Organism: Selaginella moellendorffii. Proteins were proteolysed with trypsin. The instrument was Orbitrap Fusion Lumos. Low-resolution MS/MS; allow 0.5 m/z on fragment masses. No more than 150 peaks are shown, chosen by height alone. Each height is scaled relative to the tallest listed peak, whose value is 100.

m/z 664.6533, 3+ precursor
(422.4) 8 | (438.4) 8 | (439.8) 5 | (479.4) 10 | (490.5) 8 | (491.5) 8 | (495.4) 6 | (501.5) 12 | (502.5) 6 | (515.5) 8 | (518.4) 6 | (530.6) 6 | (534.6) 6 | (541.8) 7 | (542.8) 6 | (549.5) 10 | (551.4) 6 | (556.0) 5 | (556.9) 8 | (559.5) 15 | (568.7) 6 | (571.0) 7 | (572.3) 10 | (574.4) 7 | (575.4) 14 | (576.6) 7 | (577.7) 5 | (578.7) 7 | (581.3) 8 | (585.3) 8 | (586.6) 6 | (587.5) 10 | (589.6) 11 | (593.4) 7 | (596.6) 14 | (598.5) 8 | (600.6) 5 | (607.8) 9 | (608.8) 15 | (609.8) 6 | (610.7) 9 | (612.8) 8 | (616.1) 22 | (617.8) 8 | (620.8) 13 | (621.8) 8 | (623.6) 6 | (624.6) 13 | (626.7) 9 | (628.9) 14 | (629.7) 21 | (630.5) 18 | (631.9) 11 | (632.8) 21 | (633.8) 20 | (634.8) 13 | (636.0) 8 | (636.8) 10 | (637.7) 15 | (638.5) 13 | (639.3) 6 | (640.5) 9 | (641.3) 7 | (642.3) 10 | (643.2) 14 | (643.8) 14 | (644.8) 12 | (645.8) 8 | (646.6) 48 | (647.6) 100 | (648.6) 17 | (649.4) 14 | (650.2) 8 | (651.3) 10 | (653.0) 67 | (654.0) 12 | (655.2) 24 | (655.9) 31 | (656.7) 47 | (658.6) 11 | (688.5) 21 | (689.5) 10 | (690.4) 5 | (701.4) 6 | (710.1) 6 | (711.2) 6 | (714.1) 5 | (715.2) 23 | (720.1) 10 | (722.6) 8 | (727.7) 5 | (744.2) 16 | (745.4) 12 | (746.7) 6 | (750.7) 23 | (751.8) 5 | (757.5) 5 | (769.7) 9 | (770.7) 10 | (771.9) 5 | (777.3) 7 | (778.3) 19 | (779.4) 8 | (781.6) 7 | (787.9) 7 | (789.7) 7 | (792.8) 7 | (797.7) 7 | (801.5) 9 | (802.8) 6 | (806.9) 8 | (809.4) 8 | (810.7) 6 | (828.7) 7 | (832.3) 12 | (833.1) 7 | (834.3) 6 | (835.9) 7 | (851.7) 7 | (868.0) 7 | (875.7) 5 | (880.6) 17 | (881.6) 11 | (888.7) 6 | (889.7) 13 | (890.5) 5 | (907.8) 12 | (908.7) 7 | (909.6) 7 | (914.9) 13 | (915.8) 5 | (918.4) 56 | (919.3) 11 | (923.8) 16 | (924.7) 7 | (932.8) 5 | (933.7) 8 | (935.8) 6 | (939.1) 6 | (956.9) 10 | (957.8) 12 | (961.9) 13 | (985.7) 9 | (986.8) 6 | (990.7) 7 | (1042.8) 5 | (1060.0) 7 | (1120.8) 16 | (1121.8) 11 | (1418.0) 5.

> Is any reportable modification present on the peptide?
No, there is none to report.

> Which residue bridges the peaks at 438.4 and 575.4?
Spacing 137.0 -> histidine (H), residue mass 137.1.

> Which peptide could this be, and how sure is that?
#1 RESQDESTGNSLLHGFSK [0.99]

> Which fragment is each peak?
[(653.0, "b12^2+"), (918.4, "y17^2+"), (596.6, "b11^2+"), (575.4, "y5"), (624.6, "y12^2+"), (832.3, "b7"), (801.5, "y7"), (438.4, "y4")]

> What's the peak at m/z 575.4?
That's y5 at m/z 575.4, in other words the last 5 residues (HGFSK), charge 1+.

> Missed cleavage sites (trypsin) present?
Uncut after R1; total 1.